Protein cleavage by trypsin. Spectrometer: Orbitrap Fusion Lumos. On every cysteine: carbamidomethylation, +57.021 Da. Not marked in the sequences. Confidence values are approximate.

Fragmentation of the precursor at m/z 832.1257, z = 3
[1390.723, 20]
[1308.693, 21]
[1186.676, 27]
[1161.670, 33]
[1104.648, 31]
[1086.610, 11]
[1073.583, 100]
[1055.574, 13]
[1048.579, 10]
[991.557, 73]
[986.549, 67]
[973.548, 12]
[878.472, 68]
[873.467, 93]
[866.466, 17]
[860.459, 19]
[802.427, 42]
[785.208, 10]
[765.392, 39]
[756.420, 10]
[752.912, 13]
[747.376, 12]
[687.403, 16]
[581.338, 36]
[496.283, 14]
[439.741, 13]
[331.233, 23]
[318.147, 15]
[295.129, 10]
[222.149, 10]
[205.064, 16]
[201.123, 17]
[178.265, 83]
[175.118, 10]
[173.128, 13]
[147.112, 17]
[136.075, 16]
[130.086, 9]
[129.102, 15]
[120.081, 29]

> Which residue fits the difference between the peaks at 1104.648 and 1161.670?
The spacing comes out at 57.022. That corresponds to glycine (G), residue mass 57.021.

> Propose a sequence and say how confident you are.
EQIHGSIIILGM[+15.9949]LSLADNEIALK [99%]

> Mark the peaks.
y10 (1073.58) | y8 (873.47) | b9 (991.56) | b8 (878.47) | y9 (986.55) | y7 (802.43) | b7 (765.39) | b11 2+ (581.34) | b11 (1161.67) | b10 (1104.65) | y11 (1186.68) | y3 (331.23) | b12 (1308.69) | y13 (1390.72) | b8-H2O (860.46) | y1 (147.11) | internal-SI (201.12) | internal-GM[+15.9949] (205.06) | y6 (687.40) | y1-H2O (129.10) | b6-NH3 2+ (318.15) | b9 2+ (496.28) | y10-H2O (1055.57) | b8 2+ (439.74) | internal-SI-CO (173.13) | b7-H2O (747.38) | b9-H2O (973.55) | y1-NH3 (130.09)

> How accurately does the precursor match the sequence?
That is an error of +1.6 ppm, since the calculated m/z is 832.1244.

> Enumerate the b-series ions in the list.
b7, b8, b9, b10, b11 and b12.